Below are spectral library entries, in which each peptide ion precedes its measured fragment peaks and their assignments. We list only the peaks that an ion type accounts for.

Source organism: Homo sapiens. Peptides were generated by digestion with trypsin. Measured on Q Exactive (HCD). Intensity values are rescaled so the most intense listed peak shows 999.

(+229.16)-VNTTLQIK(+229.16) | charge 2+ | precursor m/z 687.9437
230.170,999 "intact tag"
301.244,155 "a1"
329.239,157 "b1"
376.275,379 "y1"
443.282,115 "b2"
489.360,138 "y2"
516.334,62 "a3"
544.331,47 "b3"
600.394,34 "y3-17"
617.385,14 "a4"
617.420,114 "y3"
645.377,128 "b4"
678.933,56 "p-18^2"
730.508,64 "y4"
740.452,14 "b5-18"
758.460,107 "b5"
831.548,65 "y5"
858.528,29 "a6"
886.519,184 "b6"
932.600,34 "y6"
1046.640,85 "y7"
Confidence in the match: 90%

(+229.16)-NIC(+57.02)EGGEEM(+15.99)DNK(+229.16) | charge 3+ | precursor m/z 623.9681
133.043,97 "imm C(cam)"
169.061,64 "internal-EG-18"
187.071,99 "internal-EG"
230.170,999 "intact tag"
244.093,62 "internal-EGG"
290.080,81 "internal-C(+57.02)E"
344.213,473 "b1"
376.276,601 "y1"
429.302,216 "a2"
457.297,616 "b2"
473.291,157 "y2-17"
490.319,478 "y2"
589.332,91 "a3"
605.344,213 "y3"
617.328,403 "b3"
688.382,63 "y4-64"
718.377,159 "a4"
746.370,278 "b4"
803.393,246 "b5"
817.420,115 "y5-64"
860.414,422 "b6"
946.464,64 "y6-64"
961.460,184 "a7"
989.454,283 "b7"
1118.501,75 "b8"
Confidence in the match: 90%

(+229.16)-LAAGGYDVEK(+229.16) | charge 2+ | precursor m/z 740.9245
136.076,24 "imm Y"
230.170,999 "intact tag"
315.259,313 "a1"
343.254,416 "b1"
376.276,331 "y1"
386.296,67 "a2"
414.291,275 "b2"
485.328,99 "b3"
487.307,21 "y2-18"
505.318,121 "y2"
542.351,69 "b4"
599.372,89 "b5"
604.387,211 "y3"
719.415,78 "y4"
734.437,24 "a6"
762.433,67 "b6"
877.461,277 "b7"
939.500,53 "y6"
976.528,68 "b8"
996.523,108 "y7"
1067.555,129 "y8"
1105.572,75 "b9"
1138.594,171 "y9"
Confidence in the match: 99%